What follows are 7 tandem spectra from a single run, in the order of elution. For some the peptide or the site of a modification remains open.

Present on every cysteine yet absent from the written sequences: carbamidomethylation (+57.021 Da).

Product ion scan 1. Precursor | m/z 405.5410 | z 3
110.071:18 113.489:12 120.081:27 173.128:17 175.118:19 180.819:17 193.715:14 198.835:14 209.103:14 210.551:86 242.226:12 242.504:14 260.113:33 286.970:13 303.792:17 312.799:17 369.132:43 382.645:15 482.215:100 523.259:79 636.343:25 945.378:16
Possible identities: {"HACLPIGQYR": "95%"}
Modifications: only the fixed ones
Cleavages seen: 6 of 9
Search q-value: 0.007
Residues whose order the peaks leave open: H1-A2, G7-Y9
Matched peaks: {"immonium H": 110.071, "y1": 175.118, "b2": 209.103, "b3": 369.132, "b4": 482.215, "y4": 523.259, "y5": 636.343}

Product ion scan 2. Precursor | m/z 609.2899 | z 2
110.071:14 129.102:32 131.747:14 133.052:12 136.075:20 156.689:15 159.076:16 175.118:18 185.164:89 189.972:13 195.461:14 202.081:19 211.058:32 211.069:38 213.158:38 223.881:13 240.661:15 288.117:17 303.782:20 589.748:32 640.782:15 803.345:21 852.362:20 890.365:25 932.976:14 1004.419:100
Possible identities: no confident match

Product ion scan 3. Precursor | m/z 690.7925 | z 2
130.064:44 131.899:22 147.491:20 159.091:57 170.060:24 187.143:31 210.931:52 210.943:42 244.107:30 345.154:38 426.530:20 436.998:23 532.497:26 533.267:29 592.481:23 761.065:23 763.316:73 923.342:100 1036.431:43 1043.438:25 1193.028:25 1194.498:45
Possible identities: unidentified

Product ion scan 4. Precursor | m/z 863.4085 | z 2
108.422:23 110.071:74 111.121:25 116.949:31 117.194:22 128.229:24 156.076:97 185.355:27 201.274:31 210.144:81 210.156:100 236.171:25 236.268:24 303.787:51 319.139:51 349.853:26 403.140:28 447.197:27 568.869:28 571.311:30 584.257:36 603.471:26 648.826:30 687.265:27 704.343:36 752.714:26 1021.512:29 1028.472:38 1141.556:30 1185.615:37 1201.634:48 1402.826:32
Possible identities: no reliable match

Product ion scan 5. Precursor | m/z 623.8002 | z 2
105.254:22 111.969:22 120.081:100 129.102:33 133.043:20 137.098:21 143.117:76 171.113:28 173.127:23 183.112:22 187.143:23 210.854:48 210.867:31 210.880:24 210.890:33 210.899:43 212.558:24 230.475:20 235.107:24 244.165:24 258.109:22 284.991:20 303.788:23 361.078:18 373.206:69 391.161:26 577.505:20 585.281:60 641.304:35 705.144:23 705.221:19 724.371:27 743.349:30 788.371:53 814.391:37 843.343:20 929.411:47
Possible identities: not identified

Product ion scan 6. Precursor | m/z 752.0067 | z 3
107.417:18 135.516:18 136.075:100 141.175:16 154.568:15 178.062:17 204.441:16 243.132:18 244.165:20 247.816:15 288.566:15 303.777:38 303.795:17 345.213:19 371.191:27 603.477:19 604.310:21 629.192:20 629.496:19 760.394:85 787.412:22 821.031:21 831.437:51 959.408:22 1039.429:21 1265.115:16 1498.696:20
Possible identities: {"LEQVNTCEGDNYAGVVCTPK": "90%"}
Modifications: only the fixed ones
Cleavages seen: 7 of 19
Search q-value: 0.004
Residues whose order the peaks leave open: L1-E2, V4-Y12, G14-V15, V16-C17, P19-K20
Matched peaks: {"immonium Y": 136.075, "b2": 243.132, "y2": 244.165, "y3": 345.213, "b3": 371.191, "y5": 604.310, "y7": 760.394, "y8": 831.437}

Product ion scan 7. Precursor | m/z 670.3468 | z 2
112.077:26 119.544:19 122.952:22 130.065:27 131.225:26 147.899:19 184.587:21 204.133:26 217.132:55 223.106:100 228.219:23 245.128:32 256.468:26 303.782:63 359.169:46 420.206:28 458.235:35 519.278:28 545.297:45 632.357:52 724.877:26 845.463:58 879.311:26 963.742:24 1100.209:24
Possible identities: {"SYPFNVIVTDGK": "95%"}
Modifications: none
Cleavages seen: 6 of 11
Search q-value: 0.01
Residues whose order the peaks leave open: S1-Y2, P3-F4, N5-V6, T9-D10, G11-K12
Matched peaks: {"y2": 204.133, "a2": 223.106, "internal PFN": 359.169, "y4": 420.206, "internal PFNV": 458.235, "y5": 519.278, "y10 2+": 545.297, "y6": 632.357, "y8": 845.463}

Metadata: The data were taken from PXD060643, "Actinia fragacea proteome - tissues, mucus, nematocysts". The sample was prepared from Actinia fragacea. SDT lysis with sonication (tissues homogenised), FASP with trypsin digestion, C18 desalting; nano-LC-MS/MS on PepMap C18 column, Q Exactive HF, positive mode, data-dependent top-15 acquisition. Digested with trypsin. The fragmentation method was HCD, and the measurements were made on Q Exactive HF.